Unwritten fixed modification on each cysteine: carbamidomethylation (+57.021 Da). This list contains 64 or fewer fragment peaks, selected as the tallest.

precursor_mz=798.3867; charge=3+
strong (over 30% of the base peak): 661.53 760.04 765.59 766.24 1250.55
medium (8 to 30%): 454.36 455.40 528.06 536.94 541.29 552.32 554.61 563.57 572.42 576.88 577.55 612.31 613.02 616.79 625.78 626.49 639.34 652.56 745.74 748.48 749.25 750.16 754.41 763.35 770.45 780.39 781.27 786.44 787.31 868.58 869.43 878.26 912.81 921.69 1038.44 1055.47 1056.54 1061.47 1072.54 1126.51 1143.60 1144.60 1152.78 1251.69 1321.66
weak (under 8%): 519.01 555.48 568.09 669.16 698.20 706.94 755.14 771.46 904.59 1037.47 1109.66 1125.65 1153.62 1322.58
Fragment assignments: p-H3PO4+++ at 765.59, y12++ at 661.53, y11+ at 1250.55, y11-H3PO4++ at 576.88, y11++ at 625.78, y4-H3PO4+ at 454.36, b11+ at 1143.60, y5+ at 639.34, b7-NH3+ or b15-H2O++ at 754.41, y12+ at 1321.66, b18++ at 921.69, y11+ iso1 at 1251.69, y9+ at 1038.44, y5-H3PO4+ at 541.29, y4+ at 552.32, b10+ at 1072.54, b11+ iso1 at 1144.60, b10++ at 536.94, y4-H3PO4+ iso1 at 455.40, b17++ at 878.26, y7-H3PO4+ at 770.45, b11++ at 572.42, y12+ iso1 at 1322.58, b11-H2O+ at 1125.65, b14++ at 706.94
Peptide call: QKNGTQNTTVAPDGLTQSPS[Phospho]LR - highly likely or QKNGTQNTTVAPDGLTQS[Phospho]PSLR - less likely
Calculated mass: 2392.1384 Da; Mass error: -0.0 ppm; Share of listed intensity explained: 44%; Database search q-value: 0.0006

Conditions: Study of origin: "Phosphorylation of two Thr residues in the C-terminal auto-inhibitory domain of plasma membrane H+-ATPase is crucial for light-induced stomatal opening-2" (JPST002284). Sample: Arabidopsis thaliana. Experimental condition: material: guard cell protoplasts; extract: phosphopeptide enrichment (HAMMOC titania). Protein digestion was performed with trypsin. The mass spectrometer used for acquisition was LTQ Orbitrap. The fragment scans are low resolution (about ±0.5 m/z).